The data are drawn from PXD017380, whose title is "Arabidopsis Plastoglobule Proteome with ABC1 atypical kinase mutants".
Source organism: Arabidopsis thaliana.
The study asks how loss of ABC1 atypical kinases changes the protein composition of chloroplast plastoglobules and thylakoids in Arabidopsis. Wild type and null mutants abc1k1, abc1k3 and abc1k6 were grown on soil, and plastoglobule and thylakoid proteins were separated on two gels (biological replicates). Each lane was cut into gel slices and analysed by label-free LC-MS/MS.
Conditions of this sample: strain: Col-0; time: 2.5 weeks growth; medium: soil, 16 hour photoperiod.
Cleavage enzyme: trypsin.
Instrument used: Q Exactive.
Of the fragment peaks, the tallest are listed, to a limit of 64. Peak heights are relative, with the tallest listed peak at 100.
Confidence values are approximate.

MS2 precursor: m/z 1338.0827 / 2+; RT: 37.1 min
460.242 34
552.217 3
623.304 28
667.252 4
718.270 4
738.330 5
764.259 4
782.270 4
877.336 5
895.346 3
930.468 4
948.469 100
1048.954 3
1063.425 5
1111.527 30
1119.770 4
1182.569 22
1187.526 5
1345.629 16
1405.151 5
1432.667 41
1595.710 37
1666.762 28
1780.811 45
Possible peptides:
- M[+15.9949]GTM[+15.9949]VDDINAYSYAYPLDYPSEK (prob. 99%)
Formula: C118H171N25O42S2
Calculated mass: 2674.1455 Da
Intensity explained: 94%
Observed mass: 2674.151 Da
Order taken from the database: M1-V5, P16-L17, P20-K23
Explained peaks: 948.469 = y(8), 1780.811 = y(15), 1432.667 = y(12), 1595.710 = y(13), 460.242 = y(4), 1111.527 = y(9), 623.304 = y(5), 1666.762 = y(14), 1182.569 = y(10), 1345.629 = y(11), 877.336 = b(8)-18, 738.330 = y(6), 718.270 = b(7)-64, 930.468 = y(8)-18, 782.270 = b(7), 764.259 = b(7)-18, 895.346 = b(8), 552.217 = b(5)